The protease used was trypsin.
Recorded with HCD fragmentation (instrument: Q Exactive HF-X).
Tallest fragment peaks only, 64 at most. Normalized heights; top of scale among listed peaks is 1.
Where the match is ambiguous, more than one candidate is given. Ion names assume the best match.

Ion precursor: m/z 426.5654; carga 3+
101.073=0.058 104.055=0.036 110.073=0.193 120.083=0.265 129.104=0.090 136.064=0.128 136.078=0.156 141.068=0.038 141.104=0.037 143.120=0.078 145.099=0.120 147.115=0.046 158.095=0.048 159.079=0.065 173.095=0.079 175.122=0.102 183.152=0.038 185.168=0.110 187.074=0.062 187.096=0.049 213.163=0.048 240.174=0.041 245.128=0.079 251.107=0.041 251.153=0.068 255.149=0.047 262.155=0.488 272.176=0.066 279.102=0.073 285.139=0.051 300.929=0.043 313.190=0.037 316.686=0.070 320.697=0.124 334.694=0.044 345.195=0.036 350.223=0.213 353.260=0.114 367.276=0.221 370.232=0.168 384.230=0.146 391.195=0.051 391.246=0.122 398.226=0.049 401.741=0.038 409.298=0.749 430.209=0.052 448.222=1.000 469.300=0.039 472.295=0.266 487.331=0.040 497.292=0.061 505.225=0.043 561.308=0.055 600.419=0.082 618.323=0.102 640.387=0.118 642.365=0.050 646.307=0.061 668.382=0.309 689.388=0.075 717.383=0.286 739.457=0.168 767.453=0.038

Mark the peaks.
immonium H = 110.073, immonium F = 120.083, immonium Y = 136.078, y1-NH3 = 158.095, GE-CO internal = 159.079, y1 = 175.122, a2 = 185.168, GE internal = 187.074, y3-H2O^2 = 187.096, b2 = 213.163, y2-NH3 = 245.128, LH internal = 251.153, y2 = 262.155, HF internal = 285.139, b3 = 350.223, y3 = 391.195, LHF internal = 398.226, y4-H2O = 430.209, y4 = 448.222, a4 = 469.300, b4 = 497.292, HFYG internal = 505.225, y5 = 561.308, y6 = 618.323, a6 = 689.388, b6 = 717.383

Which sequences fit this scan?
1. VLHFYGIGESR | 0.99

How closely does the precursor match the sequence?
The m/z should be 426.5594 in theory, so the error is +14.0 ppm.

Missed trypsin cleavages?
No missed sites.